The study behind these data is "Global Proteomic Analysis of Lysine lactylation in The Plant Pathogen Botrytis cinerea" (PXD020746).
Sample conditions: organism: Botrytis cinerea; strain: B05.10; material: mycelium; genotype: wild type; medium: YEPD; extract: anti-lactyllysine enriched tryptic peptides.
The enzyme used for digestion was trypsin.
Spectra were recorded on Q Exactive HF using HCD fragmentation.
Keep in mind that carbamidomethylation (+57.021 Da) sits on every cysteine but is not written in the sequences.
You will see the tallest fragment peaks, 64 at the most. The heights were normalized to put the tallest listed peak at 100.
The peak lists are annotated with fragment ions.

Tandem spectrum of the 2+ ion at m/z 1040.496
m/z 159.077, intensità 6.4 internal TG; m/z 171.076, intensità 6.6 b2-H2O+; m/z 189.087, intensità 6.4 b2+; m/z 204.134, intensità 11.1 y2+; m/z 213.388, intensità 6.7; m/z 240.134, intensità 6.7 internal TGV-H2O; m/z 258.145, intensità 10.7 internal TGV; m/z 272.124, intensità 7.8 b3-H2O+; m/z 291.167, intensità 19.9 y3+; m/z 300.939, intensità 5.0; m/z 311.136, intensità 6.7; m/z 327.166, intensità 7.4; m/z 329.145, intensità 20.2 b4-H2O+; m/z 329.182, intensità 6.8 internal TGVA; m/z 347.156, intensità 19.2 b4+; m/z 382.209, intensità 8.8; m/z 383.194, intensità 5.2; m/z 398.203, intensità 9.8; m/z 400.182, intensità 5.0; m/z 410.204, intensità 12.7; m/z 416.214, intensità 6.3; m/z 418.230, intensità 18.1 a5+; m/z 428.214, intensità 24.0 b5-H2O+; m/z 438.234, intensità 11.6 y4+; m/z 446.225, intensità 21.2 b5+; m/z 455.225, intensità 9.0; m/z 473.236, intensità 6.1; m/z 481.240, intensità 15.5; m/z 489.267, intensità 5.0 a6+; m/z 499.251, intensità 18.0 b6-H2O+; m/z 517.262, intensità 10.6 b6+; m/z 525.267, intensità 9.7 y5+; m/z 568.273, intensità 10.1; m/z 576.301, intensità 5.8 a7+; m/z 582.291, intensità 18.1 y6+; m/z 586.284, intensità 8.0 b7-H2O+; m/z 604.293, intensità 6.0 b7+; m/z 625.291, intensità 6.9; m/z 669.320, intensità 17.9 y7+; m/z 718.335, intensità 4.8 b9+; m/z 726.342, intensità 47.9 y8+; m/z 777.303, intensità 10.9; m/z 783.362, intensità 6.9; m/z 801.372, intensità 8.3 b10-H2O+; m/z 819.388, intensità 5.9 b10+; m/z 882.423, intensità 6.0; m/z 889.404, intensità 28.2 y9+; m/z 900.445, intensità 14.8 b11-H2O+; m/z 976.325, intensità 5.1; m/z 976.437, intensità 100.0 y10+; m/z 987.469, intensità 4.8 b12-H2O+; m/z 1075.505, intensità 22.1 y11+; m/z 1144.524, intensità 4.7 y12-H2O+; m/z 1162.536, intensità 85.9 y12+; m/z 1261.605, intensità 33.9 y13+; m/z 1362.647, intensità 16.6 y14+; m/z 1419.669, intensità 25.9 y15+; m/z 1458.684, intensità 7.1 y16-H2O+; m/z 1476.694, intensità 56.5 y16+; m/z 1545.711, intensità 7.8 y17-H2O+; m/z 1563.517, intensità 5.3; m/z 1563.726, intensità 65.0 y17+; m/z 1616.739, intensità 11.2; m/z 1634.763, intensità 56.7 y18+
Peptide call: TSTGVASGGTVSVSYGSGSFSGK, probability 0.99
Mods: none; Monoisotopic mass: 2078.9756 Da; Bonds covered: 19 of 22; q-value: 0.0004